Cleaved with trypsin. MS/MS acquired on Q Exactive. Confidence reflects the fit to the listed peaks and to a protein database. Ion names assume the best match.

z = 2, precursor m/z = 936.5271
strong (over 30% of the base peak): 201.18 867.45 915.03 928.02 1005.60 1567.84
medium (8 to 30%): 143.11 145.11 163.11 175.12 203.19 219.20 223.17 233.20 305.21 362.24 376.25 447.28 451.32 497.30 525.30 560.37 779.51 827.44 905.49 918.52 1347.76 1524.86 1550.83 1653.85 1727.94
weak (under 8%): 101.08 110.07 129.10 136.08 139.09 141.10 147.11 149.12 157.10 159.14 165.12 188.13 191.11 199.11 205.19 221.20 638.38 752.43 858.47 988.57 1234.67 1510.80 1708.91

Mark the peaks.
y1 +R at 175.12; y4 +ATK(itraq8) at 779.51; y6 +PE at 1005.60; y8 +ND at 1234.67; y9 +L at 1347.76; y10 +Y at 1510.80; b1 +(itraq8)-G at 362.24; b2 +Y at 525.30; b3 +L at 638.38; b4 +N at 752.43; b5 +D at 867.45; y6-NH3 at 988.57; a2 at 497.30; precursor-NH3 2+ at 928.02; Imm-Y at 136.08; whole tag at 305.21

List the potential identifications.
1) (itraq8)-GYLNDPEATK(itraq8)R	0.99

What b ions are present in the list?
b1, b2, b3, b4 and b5.